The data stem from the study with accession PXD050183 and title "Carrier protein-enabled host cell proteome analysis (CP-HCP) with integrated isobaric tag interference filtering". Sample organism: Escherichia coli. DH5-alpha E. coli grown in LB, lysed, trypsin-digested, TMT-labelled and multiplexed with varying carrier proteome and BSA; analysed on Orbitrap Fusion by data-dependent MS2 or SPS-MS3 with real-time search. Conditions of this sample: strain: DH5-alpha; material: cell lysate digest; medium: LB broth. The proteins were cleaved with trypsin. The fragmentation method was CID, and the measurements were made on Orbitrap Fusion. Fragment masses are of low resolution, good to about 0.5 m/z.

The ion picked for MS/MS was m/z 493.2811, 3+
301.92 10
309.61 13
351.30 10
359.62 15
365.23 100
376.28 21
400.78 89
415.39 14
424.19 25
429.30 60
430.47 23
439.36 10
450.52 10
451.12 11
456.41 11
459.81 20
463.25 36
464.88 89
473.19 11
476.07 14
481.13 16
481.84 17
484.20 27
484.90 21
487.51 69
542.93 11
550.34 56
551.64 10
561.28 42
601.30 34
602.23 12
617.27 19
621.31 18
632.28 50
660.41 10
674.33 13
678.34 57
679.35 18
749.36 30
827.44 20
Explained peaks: 376.28 [y1 +K[TMT6plex]]; 463.25 [y2 +S]; 550.34 [y3 +S]; 621.31 [y4 +A]; 678.34 [y5 +G]; 749.36 [y6 +A]; 439.36 [y7^2 +Q]; 601.30 [b3 +[TMT6plex]-FSH]; 365.23 [b4^2 +Q]; 400.78 [b5^2 +A]; 429.30 [b6^2 +G]; 464.88 [b7^2 +A]; 551.64 [b9^2 or y9^2]; 487.51 [parent-H2O^3]; 602.23 [b3 13C]; 679.35 [y5 13C]
Peptide call: [TMT6plex]-FSHQAGASSK[TMT6plex] [high]
Chemical formula: C59[13C]8H106N16[15N]2O19; Share of listed intensity explained: 62%; Protein: Small ribosomal subunit protein uS7 (rpsG, P02359); Location: 162-171; Measured neutral mass: 1476.821 Da; Cleavage: one end was not made by the enzyme